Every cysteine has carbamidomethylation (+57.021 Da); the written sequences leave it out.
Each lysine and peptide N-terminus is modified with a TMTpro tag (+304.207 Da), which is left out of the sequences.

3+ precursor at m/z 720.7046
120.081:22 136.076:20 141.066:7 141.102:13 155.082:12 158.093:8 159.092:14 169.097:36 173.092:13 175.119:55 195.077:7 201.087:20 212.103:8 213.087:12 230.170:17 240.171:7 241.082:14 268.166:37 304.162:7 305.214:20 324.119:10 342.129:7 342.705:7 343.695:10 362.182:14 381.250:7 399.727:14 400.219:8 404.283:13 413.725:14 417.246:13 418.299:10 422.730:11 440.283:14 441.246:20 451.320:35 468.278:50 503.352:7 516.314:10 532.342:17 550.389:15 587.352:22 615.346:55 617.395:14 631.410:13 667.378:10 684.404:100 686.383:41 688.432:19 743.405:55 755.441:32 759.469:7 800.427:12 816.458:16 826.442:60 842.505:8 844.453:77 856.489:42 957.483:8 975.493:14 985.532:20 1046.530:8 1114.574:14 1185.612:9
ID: YFAGTMAEETAPAVLER, high, 99%
PTMs: only the fixed ones; Elemental formula: C90[13C]7H151N21[15N]2O30S; Calculated monoisotopic mass: 2159.0893 Da; Error: +1.2 ppm; Bond coverage: 16 of 16; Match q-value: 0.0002; Protein: Regucalcin (Rgn, Q03336); Location: 113-129; Species: Rattus norvegicus; Observed mass: 2159.092 Da
Interpreted peaks: 684.404 = y6, 844.453 = b5, 826.442 = b5-H2O, 175.119 = y1, 615.346 = b2, 743.405 = b4, 468.278 = b1, 856.489 = y8, 686.383 = b3, 268.166 = internal PAV, 169.097 = internal AP, 755.441 = y7, 587.352 = y5, 120.081 = F immonium, 201.087 = internal AE, 136.076 = Y immonium, 985.532 = y9, 305.214 = intact tag, 816.458 = a5, 1114.574 = y10, 975.493 = b6, 440.283 = a1, 141.102 = internal AP-CO, 417.246 = y3, 173.092 = internal TA, 155.082 = internal TA-H2O, 667.378 = y6-NH3, 516.314 = y4, 1185.612 = y11, 158.093 = y1-NH3, 400.219 = y3-NH3, 957.483 = b6-H2O, 1046.530 = b7, 342.705 = y6 2+, 381.250 = internal PAVL, 304.162 = y2

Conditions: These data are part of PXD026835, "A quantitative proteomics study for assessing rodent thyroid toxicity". The sample material stems from Rattus norvegicus. Recorded for this sample: strain: Wistar (RjHan:WI), male; material: liver; fraction: 1. The protease used was trypsin. Instrument used: Q Exactive HF. Fragmentation used: HCD.